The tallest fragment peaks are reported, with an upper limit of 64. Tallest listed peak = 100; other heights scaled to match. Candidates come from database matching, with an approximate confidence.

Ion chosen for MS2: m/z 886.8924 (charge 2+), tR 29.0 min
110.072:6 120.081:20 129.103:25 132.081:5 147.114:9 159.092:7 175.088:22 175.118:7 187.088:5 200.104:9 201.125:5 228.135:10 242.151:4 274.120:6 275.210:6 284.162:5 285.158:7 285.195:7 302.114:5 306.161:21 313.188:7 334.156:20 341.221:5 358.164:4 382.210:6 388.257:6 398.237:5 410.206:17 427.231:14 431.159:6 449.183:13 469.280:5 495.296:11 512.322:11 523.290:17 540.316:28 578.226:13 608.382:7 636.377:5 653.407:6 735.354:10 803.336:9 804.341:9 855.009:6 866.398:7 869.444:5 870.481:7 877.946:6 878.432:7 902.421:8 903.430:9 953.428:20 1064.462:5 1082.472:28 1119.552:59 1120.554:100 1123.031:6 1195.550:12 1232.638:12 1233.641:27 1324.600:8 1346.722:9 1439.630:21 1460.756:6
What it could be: {"FWDEIESMSEEDKK": "secure"}
Modifications: none
Calculated monoisotopic mass: 1771.7611 Da
Share of listed intensity explained: 32%
Backbone bonds with an ion: 9 of 13
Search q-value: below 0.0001
Observed mass: 1771.770 Da
Residues the ladder does not order: F1-W2, S9-D12
Fragment matches:
- y1, 147.114
- y2, 275.210
- y6, 735.354
- y7, 866.398
- y8, 953.428
- y9, 1082.472
- y10, 1195.550
- y11, 1324.600
- y12, 1439.630
- b2, 334.156
- b3, 449.183
- b4, 578.226
- y1-H2O, 129.103
- y9-H2O, 1064.462
- a2, 306.161
- int(DEI), 358.164
- int(WDE), 431.159
- imm. F, 120.081
- imm. W, 159.092

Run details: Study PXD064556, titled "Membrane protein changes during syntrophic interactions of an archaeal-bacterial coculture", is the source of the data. Organisms in this study: Nitratidesulfovibrio vulgaris str. Hildenborough and Methanococcus maripaludis S2. Recorded for this sample: material: whole cells; medium: CCMA medium, anaerobic, 37 °C; time: stationary phase. Proteins were digested with trypsin. MS instrument: Orbitrap Exploris 480 | fragmentation: HCD.